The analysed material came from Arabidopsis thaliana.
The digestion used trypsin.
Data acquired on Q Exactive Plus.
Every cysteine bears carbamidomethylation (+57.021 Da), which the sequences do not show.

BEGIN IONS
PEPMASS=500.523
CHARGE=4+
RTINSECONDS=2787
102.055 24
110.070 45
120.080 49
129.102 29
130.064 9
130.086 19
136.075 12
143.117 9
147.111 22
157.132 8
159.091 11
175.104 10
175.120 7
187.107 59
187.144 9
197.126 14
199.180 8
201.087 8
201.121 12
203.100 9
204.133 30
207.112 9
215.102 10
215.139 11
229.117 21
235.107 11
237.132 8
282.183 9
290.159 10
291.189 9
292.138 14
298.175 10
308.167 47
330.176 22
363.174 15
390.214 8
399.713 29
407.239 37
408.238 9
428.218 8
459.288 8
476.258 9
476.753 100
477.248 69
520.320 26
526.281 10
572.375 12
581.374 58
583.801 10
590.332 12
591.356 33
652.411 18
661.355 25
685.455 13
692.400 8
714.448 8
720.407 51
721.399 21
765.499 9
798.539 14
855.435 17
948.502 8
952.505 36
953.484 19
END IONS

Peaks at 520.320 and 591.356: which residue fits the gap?
The interval measures 71.036 and matches alanine (A), residue mass 71.037.

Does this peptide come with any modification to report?
Negative.

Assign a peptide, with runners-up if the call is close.
GIHVLAEIDVPGHALSWGK
Conf.: 99%

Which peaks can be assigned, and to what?
y(9)(2+) = 476.753 | y(4) = 477.248 | y(2)-NH3 = 187.107 | b(7) = 720.407 | b(3) = 308.167 | imm(H) = 110.070 | b(4) = 407.239 | y(9) = 952.505 | b(6) = 591.356 | y(2) = 204.133 | y(1)-H2O = 129.102 | y(7)(2+) = 399.713 | b(5) = 520.320 | y(6) = 661.355 | imm(E) = 102.055 | y(1) = 147.111 | int(ID) = 229.117 | y(1)-NH3 = 130.086 | y(8) = 855.435 | int(PGHA) = 363.174 | int(PGH) = 292.138 | int(VP) = 197.126 | int(LS) = 201.121 | y(5) = 590.332 | imm(W) = 159.091 | y(10)(2+) = 526.281 | b(3)-H2O = 290.159 | int(DV) = 215.102 | y(11)(2+) = 583.801 | b(8)-H2O(2+) = 408.238 | int(PGHAL) = 476.258 | a(2) = 143.117 | b(9) = 948.502 | int(HV) = 237.132 | y(8)(2+) = 428.218 | y(3) = 390.214 | int(AE) = 201.087
Probably mixed in: TTLLLALAGK, 2+, precursor 500.82. Ions: b(2) = 203.100 | y(5) = 459.288 | y(6) = 572.375 | y(7) = 685.455 | y(8) = 798.539